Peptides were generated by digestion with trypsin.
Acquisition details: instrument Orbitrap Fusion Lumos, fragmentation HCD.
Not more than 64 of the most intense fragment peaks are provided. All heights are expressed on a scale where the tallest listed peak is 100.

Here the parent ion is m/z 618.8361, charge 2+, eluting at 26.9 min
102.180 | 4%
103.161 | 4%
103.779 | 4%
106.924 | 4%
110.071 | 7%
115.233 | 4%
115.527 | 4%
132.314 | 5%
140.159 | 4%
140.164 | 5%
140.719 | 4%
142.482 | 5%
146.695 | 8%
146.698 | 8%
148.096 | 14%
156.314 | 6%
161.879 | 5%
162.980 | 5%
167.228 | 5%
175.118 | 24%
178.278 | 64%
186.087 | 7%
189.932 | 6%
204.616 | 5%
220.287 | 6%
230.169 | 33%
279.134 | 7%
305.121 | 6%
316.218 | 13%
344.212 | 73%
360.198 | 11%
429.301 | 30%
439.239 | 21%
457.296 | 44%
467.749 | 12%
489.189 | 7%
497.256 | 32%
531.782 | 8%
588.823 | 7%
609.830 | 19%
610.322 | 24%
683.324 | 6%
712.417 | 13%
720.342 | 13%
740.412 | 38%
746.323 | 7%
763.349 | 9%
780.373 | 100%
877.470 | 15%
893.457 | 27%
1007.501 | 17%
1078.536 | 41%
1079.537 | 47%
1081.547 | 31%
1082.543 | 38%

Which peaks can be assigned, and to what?
175.118	y1 +R
360.198	y3 +GQ
497.256	y4 +H
683.324	y6 +GE
780.373	y7 +P
893.457	y8 +L
344.212	b1 +(+229.16)-N
457.296	b2 +L
740.412	b5 +PGE
877.470	b6 +H
439.239	b6++
467.749	b7++ +G
531.782	b8++ +Q
763.349	y7-NH3
316.218	a1
429.301	a2
712.417	a5
609.830	parent-H2O++
610.322	parent-NH3++
186.087	internal GQ
110.071	Imm-H
230.169	tag ion

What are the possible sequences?
(+229.16)-NLPGEHGQR 99%